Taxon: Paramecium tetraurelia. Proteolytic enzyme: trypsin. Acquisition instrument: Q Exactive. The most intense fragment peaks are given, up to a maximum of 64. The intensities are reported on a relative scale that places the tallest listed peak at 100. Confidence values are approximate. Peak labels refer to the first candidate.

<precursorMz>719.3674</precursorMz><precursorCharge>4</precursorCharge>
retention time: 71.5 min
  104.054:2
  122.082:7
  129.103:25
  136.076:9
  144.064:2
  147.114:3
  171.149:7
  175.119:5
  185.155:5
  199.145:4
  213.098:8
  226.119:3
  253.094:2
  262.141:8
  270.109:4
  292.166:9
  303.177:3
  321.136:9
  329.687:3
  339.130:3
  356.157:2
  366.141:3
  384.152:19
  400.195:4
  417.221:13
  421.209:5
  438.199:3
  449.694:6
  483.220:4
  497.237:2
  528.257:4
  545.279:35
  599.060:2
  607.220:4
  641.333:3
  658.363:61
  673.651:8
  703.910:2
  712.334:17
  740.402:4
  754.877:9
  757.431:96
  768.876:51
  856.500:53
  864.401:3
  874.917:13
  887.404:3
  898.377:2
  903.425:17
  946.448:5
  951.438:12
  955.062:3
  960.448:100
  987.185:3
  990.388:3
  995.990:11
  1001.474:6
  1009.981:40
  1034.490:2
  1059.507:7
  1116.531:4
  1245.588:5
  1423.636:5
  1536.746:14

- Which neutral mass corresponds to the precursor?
  Result 2873.440 Da; calc: (m/z − 1.00728) × 4.

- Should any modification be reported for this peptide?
  No, there is none to report.

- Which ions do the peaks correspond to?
  y1 at 175.119, y2 at 303.177, y3 at 417.221, y4 at 545.279, y5 at 658.363, y5²⁺ at 329.687, y6 at 757.431, y7 at 856.500, b2 at 292.166, b3 at 421.209, b12²⁺ at 712.334, b13 at 1536.746, b13²⁺ at 768.876, b15²⁺ at 874.917, b16²⁺ at 903.425, b17²⁺ at 960.448, b18²⁺ at 1009.981, b18³⁺ at 673.651, b19²⁺ at 1059.507, y3-NH3 at 400.195, y4-NH3 at 528.257, y5-NH3 at 641.333, y6-NH3 at 740.402, b17-H2O²⁺ at 951.438, b18-NH3²⁺ at 1001.474, VV-CO internal at 171.149, VV internal at 199.145, PDG internal at 270.109, PDGN internal at 384.152, PDGNV internal at 483.220, immonium Y at 136.076

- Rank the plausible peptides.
  YKESAANNRPYELPDGNVVVIQNQR
ID confidence: secure, 98%

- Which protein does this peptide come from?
  Actin 1 isoform 1 (act1-1, Q867E9), residues 230 to 254; number of other genes with the same peptide: 2.

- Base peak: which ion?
  m/z 960.448 represents b17²⁺, namely the first 17 residues (YKESAANNRPYELPDGN), charge 2+.

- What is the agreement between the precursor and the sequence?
  The theoretical m/z is 719.3678, which gives an error of -0.5 ppm.

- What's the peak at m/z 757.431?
  That peak, m/z 757.431, is y6: the last 6 residues (VIQNQR), charge 1+.